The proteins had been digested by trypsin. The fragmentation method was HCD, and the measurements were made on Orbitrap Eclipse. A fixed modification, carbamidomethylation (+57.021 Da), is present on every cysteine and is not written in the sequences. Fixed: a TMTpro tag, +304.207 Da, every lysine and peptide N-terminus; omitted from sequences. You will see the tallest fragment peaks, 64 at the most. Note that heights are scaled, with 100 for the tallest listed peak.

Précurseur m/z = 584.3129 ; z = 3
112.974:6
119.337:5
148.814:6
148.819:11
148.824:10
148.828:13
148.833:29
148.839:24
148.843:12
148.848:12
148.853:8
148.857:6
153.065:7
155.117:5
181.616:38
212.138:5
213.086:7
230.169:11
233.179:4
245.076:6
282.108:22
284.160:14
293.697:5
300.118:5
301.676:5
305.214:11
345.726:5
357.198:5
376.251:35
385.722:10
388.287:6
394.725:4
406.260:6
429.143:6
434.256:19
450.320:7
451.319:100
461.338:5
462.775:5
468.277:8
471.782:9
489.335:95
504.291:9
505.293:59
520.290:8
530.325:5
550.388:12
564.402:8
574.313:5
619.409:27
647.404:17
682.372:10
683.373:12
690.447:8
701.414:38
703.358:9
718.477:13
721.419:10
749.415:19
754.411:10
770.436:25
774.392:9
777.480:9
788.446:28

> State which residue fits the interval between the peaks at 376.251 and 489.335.
A difference of 113.084 is observed; it matches leucine or isoleucine (L/I), residue mass 113.084.

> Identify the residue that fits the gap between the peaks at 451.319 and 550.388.
Difference 99.069, in line with valine (V) (residue mass 99.068).

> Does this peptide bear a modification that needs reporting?
Yes - oxidation on M6 and phosphorylation on S8.

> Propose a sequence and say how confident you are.
ALPDSM[Oxidation]VS[Phospho]VK [very high]

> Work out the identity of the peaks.
int PDS-H2O at 282.108, int PDS at 300.118, whole tag at 305.214, b1 at 376.251, y1 at 451.319, a2 at 461.338, b2 at 489.335, y2 at 550.388, y3-H3PO4 at 619.409, b4 at 701.414, y4-H3PO4 at 718.477, b5-H2O at 770.436, b5 at 788.446

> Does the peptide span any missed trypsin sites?
None present.

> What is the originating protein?
Next to BRCA1 gene 1 protein (NBR1, Q14596), residues 618 to 627.

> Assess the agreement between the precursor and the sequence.
The theoretical m/z is 584.3150, which gives an error of -3.7 ppm.

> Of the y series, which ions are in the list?
y1 and y2.